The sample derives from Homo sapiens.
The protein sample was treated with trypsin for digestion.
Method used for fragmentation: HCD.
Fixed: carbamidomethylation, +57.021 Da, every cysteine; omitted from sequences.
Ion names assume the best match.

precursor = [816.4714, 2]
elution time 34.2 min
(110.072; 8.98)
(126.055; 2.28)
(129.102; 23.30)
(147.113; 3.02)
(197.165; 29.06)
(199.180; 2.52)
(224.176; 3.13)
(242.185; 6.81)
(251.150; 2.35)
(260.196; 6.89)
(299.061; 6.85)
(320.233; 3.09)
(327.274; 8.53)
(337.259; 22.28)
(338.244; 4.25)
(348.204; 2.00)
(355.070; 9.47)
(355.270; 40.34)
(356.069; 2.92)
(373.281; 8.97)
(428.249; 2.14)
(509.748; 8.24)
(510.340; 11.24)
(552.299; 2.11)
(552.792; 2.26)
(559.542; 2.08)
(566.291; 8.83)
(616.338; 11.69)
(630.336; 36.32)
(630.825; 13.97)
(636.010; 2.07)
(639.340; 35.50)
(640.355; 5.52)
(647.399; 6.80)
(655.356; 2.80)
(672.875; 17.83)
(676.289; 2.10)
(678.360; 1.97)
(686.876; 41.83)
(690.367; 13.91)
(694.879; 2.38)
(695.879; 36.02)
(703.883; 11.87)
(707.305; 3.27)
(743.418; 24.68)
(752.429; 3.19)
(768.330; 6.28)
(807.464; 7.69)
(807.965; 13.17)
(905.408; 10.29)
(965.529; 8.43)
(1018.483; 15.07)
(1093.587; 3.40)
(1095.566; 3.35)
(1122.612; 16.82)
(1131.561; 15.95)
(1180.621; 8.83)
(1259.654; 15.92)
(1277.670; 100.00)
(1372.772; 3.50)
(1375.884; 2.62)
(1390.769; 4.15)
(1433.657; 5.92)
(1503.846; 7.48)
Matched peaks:
1277.67	y11
686.88	b12²⁺
355.27	b3
630.34	b11²⁺
695.88	y12²⁺
639.34	y11²⁺
743.42	b13²⁺
129.10	y1-H2O
337.26	b3-H2O
1122.61	b10
1259.65	b11
630.83	y11-NH3²⁺
807.97	precursor-NH3²⁺
510.34	y4
110.07	imm. H
373.28	y3
1180.62	y10
327.27	a3
965.53	y8
807.46	precursor-H2O²⁺
1503.85	y13
260.20	y2
242.19	b2
647.40	y5
338.24	b3-NH3
1390.77	y12
1093.59	y9
752.43	y13²⁺
224.18	b2-H2O
147.11	y1
251.15	internal HI
678.36	b12-NH3²⁺
Top candidate: KLLPSQNGFHHILK
Assignment confidence: 99%
Competing matches: none close
Molecular formula: C76H122N22O18; Monoisotopic mass: 1630.9307 Da; Mass error: -1.5 ppm; Explained intensity: 71%; Neutral mass: 1630.928 Da